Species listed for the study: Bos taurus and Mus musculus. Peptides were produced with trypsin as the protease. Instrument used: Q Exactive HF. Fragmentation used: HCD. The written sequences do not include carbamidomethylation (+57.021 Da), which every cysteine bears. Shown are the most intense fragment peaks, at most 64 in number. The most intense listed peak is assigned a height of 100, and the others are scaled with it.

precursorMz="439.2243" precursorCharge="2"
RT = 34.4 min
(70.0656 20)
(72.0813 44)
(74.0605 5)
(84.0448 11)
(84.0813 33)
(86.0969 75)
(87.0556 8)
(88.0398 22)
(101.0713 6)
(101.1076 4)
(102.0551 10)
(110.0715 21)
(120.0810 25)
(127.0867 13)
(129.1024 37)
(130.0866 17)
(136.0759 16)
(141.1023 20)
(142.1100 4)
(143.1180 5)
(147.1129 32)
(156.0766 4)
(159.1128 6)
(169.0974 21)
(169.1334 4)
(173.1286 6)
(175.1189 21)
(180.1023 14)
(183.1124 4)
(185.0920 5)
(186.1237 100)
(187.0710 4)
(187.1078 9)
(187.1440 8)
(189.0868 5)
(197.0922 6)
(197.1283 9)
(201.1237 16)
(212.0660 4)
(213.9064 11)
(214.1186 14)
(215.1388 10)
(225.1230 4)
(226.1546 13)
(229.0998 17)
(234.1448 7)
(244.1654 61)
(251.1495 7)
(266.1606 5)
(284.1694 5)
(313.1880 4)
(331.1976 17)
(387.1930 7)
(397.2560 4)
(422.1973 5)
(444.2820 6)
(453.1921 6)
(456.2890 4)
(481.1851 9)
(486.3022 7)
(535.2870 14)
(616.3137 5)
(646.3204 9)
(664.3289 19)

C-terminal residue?
Lysine (K)

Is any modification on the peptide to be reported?
Nope.

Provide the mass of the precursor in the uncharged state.
(m/z − 1.00728) × 2 = 876.434 Da.

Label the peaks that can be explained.
147.1129 = y1 +K, 244.1654 = y2 +P, 331.1976 = y3 +S, 535.2870 = y5 +GF, 664.3289 = y6 +E, 214.1186 = b2 +NV, 129.1024 = y1-H2O, 130.0866 = y1-NH3, 226.1546 = y2-H2O, 313.1880 = y3-H2O, 646.3204 = y6-H2O, 197.0922 = b2-NH3, 87.0556 = a1, 186.1237 = a2, 185.0920 = internal-SP, 187.0710 = internal-EG, 70.0656 = imm. P, 72.0813 = imm. V, 84.0448 = imm. E-H2O, 84.0813 = imm. K-NH3, 101.1076 = imm. K, 102.0551 = imm. E, 120.0810 = imm. F

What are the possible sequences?
1. NVEGFSPK [0.99]

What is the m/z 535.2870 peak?
For m/z 535.2870, the assignment is y5: the last 5 residues (GFSPK), charge 1+.

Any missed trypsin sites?
The peptide contains none.